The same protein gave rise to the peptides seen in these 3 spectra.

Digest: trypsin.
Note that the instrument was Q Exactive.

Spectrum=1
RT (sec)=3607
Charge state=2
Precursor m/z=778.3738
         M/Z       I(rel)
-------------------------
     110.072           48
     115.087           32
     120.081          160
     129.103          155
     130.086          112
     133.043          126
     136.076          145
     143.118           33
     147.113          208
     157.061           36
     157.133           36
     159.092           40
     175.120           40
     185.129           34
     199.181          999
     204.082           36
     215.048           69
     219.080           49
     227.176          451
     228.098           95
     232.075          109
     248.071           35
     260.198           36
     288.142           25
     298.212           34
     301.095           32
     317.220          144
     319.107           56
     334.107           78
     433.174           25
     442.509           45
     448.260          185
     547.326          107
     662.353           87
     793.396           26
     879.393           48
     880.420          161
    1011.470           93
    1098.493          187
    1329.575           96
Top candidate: LIAC[Carbamidomethyl]SMSMDVMGIK
Confidence: 99%
Competing matches: none close
Marked peaks: y1 = 147.11 | y2 = 260.20 | y3 = 317.22 | y4 = 448.26 | y5 = 547.33 | y6 = 662.35 | y7 = 793.40 | y8 = 880.42 | y9 = 1011.47 | y10 = 1098.49 | y12 = 1329.58 | b2 = 227.18 | b3 = 298.21 | y1-H2O = 129.10 | y1-NH3 = 130.09 | a2 = 199.18 | int(IA-CO) = 157.13 | int(IA) = 185.13 | int(AC[Carbamidomethyl]-CO) = 204.08 | int(SM) = 219.08 | int(AC[Carbamidomethyl]) = 232.08 | int(C[Carbamidomethyl]S) = 248.07 | int(AC[Carbamidomethyl]S-H2O) = 301.10 | int(AC[Carbamidomethyl]S) = 319.11 | int(SMD) = 334.11 | int(SMDV) = 433.17 | imm(C(cam)) = 133.04

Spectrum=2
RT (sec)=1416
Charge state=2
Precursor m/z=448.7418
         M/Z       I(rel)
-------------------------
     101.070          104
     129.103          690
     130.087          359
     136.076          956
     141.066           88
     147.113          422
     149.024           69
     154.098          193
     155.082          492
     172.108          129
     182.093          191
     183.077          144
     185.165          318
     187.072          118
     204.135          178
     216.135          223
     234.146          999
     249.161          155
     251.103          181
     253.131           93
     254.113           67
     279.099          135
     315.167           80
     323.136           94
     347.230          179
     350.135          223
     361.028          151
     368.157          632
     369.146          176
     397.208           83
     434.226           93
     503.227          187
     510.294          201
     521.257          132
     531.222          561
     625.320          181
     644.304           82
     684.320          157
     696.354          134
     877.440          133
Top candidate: VLYSTEGK
Confidence: 99%
Competing matches: none close
Marked peaks: y1 = 147.11 | y2 = 204.14 | y4 = 434.23 | y5 = 521.26 | y6 = 684.32 | y1-H2O = 129.10 | y1-NH3 = 130.09 | y3-H2O = 315.17 | a2 = 185.17 | imm(Y) = 136.08
Apparently also in the isolation window: QAADYISK (2+, m/z 448.23): y2 = 234.15 | y3 = 347.23 | y4 = 510.29 | y5 = 625.32 | y6 = 696.35

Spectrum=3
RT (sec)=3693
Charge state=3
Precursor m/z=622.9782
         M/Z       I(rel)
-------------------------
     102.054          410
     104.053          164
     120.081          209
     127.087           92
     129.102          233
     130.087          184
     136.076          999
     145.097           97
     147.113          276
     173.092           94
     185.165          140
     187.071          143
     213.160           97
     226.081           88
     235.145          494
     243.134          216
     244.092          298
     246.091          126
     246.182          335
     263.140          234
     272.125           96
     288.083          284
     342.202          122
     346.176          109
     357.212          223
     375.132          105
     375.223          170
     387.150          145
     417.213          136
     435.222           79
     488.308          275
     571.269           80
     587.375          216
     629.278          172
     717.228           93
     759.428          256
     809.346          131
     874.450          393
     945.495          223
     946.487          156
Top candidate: VYTAMNELADGDVLEVK
Confidence: 99%
Competing matches: none close
Marked peaks: y1 = 147.11 | y2 = 246.18 | y3 = 375.22 | y4 = 488.31 | y5 = 587.38 | y7 = 759.43 | y8 = 874.45 | y9 = 945.50 | b2 = 263.14 | b4 = 435.22 | b7 = 809.35 | y1-H2O = 129.10 | y1-NH3 = 130.09 | y3-H2O = 357.21 | b3-H2O = 346.18 | b4-H2O = 417.21 | a2 = 235.15 | int(TA-CO) = 145.10 | int(TA) = 173.09 | int(VL-CO) = 185.17 | int(AD) = 187.07 | int(VL) = 213.16 | int(NE-H2O) = 226.08 | int(EL) = 243.13 | int(NE) = 244.09 | int(MN) = 246.09 | int(GDV) = 272.13 | int(DGD) = 288.08 | int(VLE) = 342.20 | int(MNE) = 375.13 | int(DGDV) = 387.15 | imm(E) = 102.05 | imm(M) = 104.05 | imm(Y) = 136.08

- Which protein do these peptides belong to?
  Pyridine nucleotide-disulfide oxidoreductase (FUT82_17000, A0A0B7GSM5, Treponema phagedenis).

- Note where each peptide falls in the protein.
  VLYSTEGK (374-381), VYTAMNELADGDVLEVK (587-603), LIACSMSMDVMGIK (766-779).

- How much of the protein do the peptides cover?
  5% of the protein: 39 of 808 residues.